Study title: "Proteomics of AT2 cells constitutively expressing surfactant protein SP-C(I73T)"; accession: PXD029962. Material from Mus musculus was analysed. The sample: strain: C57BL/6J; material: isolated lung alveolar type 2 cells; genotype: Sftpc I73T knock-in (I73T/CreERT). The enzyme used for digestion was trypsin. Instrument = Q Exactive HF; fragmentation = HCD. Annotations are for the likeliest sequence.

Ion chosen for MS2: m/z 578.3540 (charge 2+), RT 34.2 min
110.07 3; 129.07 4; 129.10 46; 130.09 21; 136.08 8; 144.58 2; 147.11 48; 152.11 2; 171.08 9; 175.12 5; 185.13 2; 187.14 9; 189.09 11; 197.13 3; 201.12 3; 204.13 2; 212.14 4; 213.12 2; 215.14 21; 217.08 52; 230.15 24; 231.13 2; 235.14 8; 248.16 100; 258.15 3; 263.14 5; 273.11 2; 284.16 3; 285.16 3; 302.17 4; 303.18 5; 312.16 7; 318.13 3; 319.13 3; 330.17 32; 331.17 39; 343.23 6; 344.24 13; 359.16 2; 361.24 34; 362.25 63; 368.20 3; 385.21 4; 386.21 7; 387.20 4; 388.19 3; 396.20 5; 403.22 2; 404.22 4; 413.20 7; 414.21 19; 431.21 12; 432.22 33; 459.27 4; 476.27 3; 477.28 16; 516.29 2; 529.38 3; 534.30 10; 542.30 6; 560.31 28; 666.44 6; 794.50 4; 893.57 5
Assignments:
175.12 → y1 +R
529.38 → y4 +LLK
666.44 → y5 +H
794.50 → y6 +Q
893.57 → y7 +V
263.14 → b2 +VY
235.14 → a2
110.07 → imm(H)
136.08 → imm(Y)
Candidate peptides:
1. VYVQHLLKR 90%
Modifications: none; Theoretical neutral mass: 1154.6924 Da; Error: +0.9 ppm; Share of listed intensity explained: 6%; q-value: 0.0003; Precursor neutral mass: 1154.693 Da